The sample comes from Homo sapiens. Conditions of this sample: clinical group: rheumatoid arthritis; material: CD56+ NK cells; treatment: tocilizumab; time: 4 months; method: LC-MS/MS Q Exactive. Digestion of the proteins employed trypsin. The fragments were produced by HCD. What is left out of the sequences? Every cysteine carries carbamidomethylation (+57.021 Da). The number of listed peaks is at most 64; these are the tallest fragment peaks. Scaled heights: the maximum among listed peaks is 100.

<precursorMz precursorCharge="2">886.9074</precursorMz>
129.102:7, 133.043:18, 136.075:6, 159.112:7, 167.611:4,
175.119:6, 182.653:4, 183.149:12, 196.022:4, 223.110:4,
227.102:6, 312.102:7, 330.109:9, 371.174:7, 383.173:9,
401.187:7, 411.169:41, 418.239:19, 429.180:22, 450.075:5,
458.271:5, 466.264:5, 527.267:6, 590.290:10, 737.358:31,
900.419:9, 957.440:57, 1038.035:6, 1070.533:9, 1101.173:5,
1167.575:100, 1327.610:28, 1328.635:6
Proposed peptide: CVSVCPLGYFGDTAAR 99%
Modifications: only the fixed ones
Chemical formula: C76H117N21O24S2
Theoretical neutral mass: 1771.8022 Da
Cleavages seen: 9 of 15
From protein: Proprotein convertase subtilisin/kexin type 6 (PCSK6, P29122)
Position in protein: 729-744
Taxon: Homo sapiens
Residues whose order the peaks leave open: C1-V4, G11-D12, T13-A15
Fragment annotation: 1167.575 is y11 | 957.440 is y9 | 737.358 is y7 | 1327.610 is y12 | 418.239 is y4 | 133.043 is a1 | 590.290 is y6 | 900.419 is y8 | 1070.533 is y10 | 371.174 is internal CPL | 136.075 is imm. Y | 175.119 is y1